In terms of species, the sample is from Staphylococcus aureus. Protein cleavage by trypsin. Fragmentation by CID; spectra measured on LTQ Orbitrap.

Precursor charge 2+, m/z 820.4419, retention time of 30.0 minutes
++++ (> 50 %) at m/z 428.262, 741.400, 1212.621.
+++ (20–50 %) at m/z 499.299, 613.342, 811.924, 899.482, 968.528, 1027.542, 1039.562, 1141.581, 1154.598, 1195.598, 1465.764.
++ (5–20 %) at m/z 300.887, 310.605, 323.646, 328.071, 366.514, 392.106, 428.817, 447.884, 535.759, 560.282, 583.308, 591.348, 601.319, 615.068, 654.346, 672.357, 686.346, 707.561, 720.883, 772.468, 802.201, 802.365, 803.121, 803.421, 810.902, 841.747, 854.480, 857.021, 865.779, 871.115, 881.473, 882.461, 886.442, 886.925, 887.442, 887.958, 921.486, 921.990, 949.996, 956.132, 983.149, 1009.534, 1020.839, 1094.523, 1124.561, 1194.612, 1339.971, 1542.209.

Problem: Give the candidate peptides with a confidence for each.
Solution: TVVSDVANIQNAPGVR
Confidence: 99%

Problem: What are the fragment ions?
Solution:
428.262  y4
499.299  y5
583.308  b6-H2O
601.319  b6
613.342  y6
654.346  b7-H2O
672.357  b7
741.400  y7
811.924  prec-NH3++
854.480  y8
881.473  b9-H2O
882.461  b9-NH3
899.482  b9
968.528  y9
1009.534  b10-H2O
1027.542  b10
1039.562  y10
1124.561  b11-NH3
1141.581  b11
1194.612  b12-H2O
1195.598  b12-NH3
1212.621  b12
1465.764  b15